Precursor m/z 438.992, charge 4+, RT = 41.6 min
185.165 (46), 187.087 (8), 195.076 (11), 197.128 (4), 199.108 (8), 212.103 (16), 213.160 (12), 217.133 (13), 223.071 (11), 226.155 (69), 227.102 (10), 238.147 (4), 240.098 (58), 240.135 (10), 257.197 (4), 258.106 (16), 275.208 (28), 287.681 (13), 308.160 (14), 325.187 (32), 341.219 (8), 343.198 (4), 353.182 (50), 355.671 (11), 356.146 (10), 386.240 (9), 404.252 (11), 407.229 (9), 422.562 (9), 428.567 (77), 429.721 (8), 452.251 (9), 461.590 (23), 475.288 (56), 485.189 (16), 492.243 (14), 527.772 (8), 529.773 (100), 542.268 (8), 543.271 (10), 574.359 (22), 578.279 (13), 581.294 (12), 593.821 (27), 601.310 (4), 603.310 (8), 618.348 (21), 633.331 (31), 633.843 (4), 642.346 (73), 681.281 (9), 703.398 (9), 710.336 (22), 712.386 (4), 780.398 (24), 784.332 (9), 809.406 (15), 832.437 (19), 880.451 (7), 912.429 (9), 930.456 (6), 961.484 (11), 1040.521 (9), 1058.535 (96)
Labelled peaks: 529.77 y9++; 1058.54 y9+; 428.57 y11+++; 642.35 y11++; 226.16 internal PK; 240.10 b2-H2O+; 475.29 y4+; 353.18 b3-H2O+; 185.17 internal IV-CO; 275.21 y2+; 593.82 y10++; 461.59 y12+++; 574.36 y5+; 710.34 internal PKPEEE; 832.44 y7+; 485.19 internal PEEE; 258.11 b2+; 287.68 y5++; 213.16 internal IV; 581.29 b10-H2O++; 404.25 y3+; 961.48 y8+; 356.15 internal PEE; 227.10 internal PE; 452.25 b4-H2O+; 703.40 y6+; 386.24 y3-H2O+; 1040.52 y9-H2O+; 199.11 internal PE-CO; 341.22 internal QIV; 257.20 y2-H2O+; 197.13 internal VP; 343.20 a3+; 238.15 y4++
Assignment: EQIVPKPEEEVAQ(+0.98)KK (confidence 99%)
Modified residues: deamidation on Q13 | Formula: C77H129N19O27 | Calculated mass: 1751.9305 Da | Cleavages seen: 12 of 14 | From protein: Large ribosomal subunit protein uL22 (RPL17, P18621) | Taxon: Homo sapiens

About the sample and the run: The biological material was derived from Homo sapiens. The sample: run type: fraction series; material: cell lysate tryptic digest; method: 2D SCX-RP UHPLC-MS/MS, long gradients; fraction: SCX 50 mM salt step. Protein digestion was performed with trypsin. Which fragmentation method? HCD.